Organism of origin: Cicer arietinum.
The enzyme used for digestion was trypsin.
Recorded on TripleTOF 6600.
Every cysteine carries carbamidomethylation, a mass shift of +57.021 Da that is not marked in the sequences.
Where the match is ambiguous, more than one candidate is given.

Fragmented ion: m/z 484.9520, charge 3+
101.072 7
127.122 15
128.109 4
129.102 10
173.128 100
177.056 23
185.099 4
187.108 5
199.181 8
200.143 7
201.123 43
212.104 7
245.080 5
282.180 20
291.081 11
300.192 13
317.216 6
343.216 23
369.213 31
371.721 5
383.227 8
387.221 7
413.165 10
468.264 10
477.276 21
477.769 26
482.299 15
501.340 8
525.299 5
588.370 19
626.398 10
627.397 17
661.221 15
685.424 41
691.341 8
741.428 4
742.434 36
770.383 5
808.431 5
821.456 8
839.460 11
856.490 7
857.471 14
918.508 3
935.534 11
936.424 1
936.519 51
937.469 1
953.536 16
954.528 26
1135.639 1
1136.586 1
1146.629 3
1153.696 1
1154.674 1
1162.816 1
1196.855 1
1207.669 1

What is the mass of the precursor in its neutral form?
Multiplying (m/z − 1.00728) by 3 gives a neutral mass of 1451.834 Da.

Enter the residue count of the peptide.
The peptide is 15 residues long.

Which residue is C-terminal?
That is lysine (K).

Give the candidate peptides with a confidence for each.
TVVSIPNGPSALAVK
Est. probability: 99%

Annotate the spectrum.
y3 = 317.216 | y5 = 501.340 | y6 = 588.370 | y7 = 685.424 | y7++ = 343.216 | y8 = 742.434 | y8++ = 371.721 | y9 = 856.490 | y10 = 953.536 | y10++ = 477.276 | b2 = 201.123 | b3 = 300.192 | b4 = 387.221 | b13 = 1207.669 | y1-H2O = 129.102 | y9-NH3 = 839.460 | y10-H2O = 935.534 | y10-NH3 = 936.519 | y10-H2O++ = 468.264 | y11-NH3++ = 525.299 | y12-H2O = 1135.639 | b3-H2O = 282.180 | b4-H2O = 369.213 | b5-H2O = 482.299 | a2 = 173.128 | int. VS = 187.108 | int. PN = 212.104

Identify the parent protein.
Fructose-bisphosphate aldolase (LOC101496901, A0A1S2YNM8), residues 189 to 203; number of other genes with the same peptide: 1.

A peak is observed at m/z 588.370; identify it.
Assignment for m/z 588.370: y6, i.e. the last 6 residues (SALAVK), charge 1+.

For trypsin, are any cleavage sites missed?
No missed sites.

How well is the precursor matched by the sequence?
Expected m/z 484.9522; deviation -0.4 ppm.